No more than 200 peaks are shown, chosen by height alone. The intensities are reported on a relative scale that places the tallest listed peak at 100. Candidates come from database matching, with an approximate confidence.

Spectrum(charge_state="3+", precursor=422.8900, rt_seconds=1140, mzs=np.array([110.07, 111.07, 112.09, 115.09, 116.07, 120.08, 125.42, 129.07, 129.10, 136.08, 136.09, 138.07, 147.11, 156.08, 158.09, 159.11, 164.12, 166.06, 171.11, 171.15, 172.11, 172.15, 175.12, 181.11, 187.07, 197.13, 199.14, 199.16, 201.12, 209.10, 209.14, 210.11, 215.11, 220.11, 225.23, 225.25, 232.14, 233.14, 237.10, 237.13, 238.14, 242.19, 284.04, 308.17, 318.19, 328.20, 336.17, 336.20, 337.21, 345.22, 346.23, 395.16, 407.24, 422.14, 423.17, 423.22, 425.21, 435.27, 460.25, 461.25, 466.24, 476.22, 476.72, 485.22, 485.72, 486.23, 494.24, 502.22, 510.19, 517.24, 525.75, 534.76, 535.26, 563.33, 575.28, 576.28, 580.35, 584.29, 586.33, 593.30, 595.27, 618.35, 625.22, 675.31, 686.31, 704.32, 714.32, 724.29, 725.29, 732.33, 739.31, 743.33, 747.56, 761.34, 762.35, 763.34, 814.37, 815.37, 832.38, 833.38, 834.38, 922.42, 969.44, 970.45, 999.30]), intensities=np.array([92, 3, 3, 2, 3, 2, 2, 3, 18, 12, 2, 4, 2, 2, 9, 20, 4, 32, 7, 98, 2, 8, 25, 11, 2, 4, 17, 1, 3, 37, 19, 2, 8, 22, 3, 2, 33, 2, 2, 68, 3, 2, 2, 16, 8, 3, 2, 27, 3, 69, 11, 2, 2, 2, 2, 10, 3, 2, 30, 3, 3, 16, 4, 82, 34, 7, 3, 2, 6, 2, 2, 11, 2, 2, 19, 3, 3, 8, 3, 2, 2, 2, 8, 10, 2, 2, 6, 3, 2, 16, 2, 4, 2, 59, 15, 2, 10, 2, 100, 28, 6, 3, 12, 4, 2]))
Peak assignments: 175.12 y1 +R; 232.14 y2 +G; 345.22 y3 +L; 460.25 y4 +D; 575.28 y5 +D; 704.32 y6 +E; 761.34 y7 +G; 832.38 y8 +A; 969.44 y9 +H; 485.22 y9^2; 534.76 y10^2 +V; 584.29 y11^2 +V; 199.14 b2 +VV; 435.27 b4 +VH; 563.33 b6 +AG; 922.42 b9 +EDD; 158.09 y1-17; 215.11 y2-17; 328.20 y3-17; 686.31 y6-18; 743.33 y7-18; 814.37 y8-18; 476.22 y9-18^2; 525.75 y10-18^2; 171.15 a2; 129.07 internal-AG; 171.11 internal-LG; 181.11 internal-HA-28; 187.07 internal-GE; 209.10 internal-HA; 209.14 internal-VH-28; 237.13 internal-VH; 308.17 internal-VHA; 336.20 internal-VVH; 407.24 internal-VVHA; 110.07 imm(H); 112.09 imm(R-17); 111.07 imm(H) iso1; 172.15 a2 iso1; 210.11 internal-HA iso1; 233.14 y2 iso1; 238.14 internal-VH iso1; 337.21 internal-VVH iso1; 346.23 y3 iso1; 461.25 y4 iso1; 476.72 y9-18^2 iso1; 485.72 y9^2 iso1; 486.23 y9^2 iso2; 535.26 y10^2 iso1; 576.28 y5 iso1; 762.35 y7 iso1; 815.37 y8-18 iso1; 833.38 y8 iso1; 834.38 y8 iso2; 970.45 y9 iso1
Top hit: VVVHAGEDDLGR - 90%
Chemical formula: C53H87N17O19; Theoretical neutral mass: 1265.6364 Da; Error: +9.3 ppm; Matched intensity: 81%; Bonds covered: 11 of 11; From protein: Extracellular superoxide dismutase [Cu-Zn] (SOD3, P08294); Measured neutral mass: 1265.648 Da

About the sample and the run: Species sampled: Homo sapiens. Urine ultrafiltration separating proteins (retentate, digested) from endogenous peptides (filtrate); each fractionated into pooled fractions (3-5, 6, 7-9); LC-MS/MS on Q Exactive, duplicate injections. Conditions of this sample: material: urine; clinical group: healthy; extract: protein fraction (ultrafiltration retentate, digested); fraction: fraction 6; method: LC-MS/MS, Q Exactive. The data were collected using HCD fragmentation.